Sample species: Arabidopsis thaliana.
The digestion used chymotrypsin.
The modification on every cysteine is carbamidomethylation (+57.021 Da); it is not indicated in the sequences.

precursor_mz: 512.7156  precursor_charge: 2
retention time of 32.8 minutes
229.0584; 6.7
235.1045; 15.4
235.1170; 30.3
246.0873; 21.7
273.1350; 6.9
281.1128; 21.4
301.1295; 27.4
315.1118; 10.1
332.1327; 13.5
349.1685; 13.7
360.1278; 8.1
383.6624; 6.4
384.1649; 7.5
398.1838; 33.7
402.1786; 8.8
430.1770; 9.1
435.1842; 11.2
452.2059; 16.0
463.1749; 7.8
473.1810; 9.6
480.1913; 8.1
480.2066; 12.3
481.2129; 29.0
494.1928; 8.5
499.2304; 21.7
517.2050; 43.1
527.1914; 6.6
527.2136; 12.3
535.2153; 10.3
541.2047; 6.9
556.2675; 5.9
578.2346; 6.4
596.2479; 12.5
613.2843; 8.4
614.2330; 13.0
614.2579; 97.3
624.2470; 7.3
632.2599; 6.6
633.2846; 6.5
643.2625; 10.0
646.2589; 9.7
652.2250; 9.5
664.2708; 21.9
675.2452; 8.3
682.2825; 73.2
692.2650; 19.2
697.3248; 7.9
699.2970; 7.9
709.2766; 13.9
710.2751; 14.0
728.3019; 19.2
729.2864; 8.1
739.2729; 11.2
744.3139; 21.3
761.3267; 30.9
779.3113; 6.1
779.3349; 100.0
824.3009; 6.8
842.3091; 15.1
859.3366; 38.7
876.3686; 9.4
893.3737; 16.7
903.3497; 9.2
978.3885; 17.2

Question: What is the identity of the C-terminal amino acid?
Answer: Phenylalanine (F).

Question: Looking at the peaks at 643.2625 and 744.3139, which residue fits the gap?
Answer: Gap 101.0514: threonine (T), residue mass 101.0477.

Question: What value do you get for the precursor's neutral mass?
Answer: 1023.417 Da. Working: subtract the proton mass 1.00728 from the m/z, then multiply by 2.

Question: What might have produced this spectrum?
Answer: MNPHYTDF
Certainty: 0.99

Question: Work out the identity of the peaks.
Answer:
246.0873 b2
281.1128 y2
384.1649 int. HYT-H2O
398.1838 int. PHY
402.1786 int. HYT
430.1770 b7^2
452.2059 a4
463.1749 b4-NH3
480.2066 b4
499.2304 int. PHYT
517.2050 int. HYTD
527.2136 y4-H2O
614.2579 int. PHYTD
643.2625 b5
664.2708 y5-H2O
682.2825 y5
744.3139 b6
761.3267 y6-H2O
779.3349 y6
842.3091 b7-NH3
859.3366 b7
876.3686 y7-NH3
893.3737 y7